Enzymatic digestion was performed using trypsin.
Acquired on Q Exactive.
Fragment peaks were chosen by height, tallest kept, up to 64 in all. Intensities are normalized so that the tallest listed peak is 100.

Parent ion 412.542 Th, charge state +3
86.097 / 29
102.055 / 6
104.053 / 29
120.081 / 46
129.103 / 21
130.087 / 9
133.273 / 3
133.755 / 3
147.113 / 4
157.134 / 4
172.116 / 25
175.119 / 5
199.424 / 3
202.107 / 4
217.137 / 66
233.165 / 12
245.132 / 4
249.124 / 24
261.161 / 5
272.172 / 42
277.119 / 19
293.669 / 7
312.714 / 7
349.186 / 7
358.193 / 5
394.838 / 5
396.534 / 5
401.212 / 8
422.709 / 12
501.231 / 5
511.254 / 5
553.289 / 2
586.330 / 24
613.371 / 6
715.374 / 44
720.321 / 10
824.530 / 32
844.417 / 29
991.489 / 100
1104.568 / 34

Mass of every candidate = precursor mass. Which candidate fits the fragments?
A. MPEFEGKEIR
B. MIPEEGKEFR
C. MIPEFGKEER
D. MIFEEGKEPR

Answer: D
Ion types: b and y; matched: 2 for A, 4 for B, 4 for C and 12 for D.

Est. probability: 99%
Identified fragments: {"L/I immonium": 86.10, "E immonium": 102.06, "M immonium": 104.05, "F immonium": 120.08, "y1": 175.12, "a2": 217.14, "IF-CO internal": 233.17, "b2": 245.13, "FE-CO internal": 249.12, "IF internal": 261.16, "y2": 272.17, "FE internal": 277.12, "y5 2+": 293.67, "y6-H2O 2+": 349.19, "y6 2+": 358.19, "y3": 401.21, "y7 2+": 422.71, "y5": 586.33, "y6": 715.37, "y7": 844.42, "y8": 991.49, "y9": 1104.57}